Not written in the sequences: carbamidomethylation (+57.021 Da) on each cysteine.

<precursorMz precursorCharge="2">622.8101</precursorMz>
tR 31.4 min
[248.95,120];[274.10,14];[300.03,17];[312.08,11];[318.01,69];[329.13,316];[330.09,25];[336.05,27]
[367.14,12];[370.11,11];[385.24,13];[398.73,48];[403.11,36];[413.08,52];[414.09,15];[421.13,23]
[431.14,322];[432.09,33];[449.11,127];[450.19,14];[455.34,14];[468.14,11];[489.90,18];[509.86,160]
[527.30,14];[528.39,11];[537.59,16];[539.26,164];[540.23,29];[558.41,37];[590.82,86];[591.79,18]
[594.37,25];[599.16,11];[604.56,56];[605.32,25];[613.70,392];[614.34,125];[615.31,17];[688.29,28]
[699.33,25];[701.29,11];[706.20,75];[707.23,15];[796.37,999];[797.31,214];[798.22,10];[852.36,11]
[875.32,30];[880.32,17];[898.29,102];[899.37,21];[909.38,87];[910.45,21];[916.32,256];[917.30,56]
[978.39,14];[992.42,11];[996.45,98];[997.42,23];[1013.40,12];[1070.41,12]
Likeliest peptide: M[Oxidation]TSLPCPLPGR, very high
Modifications: oxidation on M1
Chemical formula: C52H89N15O16S2
Theoretical neutral mass: 1243.6053 Da
Mass error: +0.3 ppm
Intensity explained: 78%
Bond coverage: 7 of 10
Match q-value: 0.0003
Observed mass: 1243.606 Da
Order taken from the database: M1-T2, P7-L8, G10-R11
Annotated peaks:
y7	796.37
precursor-H2O^2	613.70
b4-H2O	431.14
y3	329.13
b8	916.32
y7 M+1	797.31
y5	539.26
b4	449.11
b2	248.95
b8-H2O	898.29
y9	996.45
y8	909.38
b6	706.20
b3-H2O	318.01
b8 M+1	917.30
y7^2	398.73
y5 M+1	540.23
b6-H2O	688.29
b3	336.05
y6	699.33
a4	421.13
y9 M+1	997.42
y8 M+1	910.45
b6 M+1	707.23
b4 M+1	450.19
b9	1013.40

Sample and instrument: The sample: run type: standard; material: synthetic tryptic peptide pool. Measured on Orbitrap Fusion ETD (CID). Fragment m/z values are accurate only to about 0.5. Material: synthetic peptides.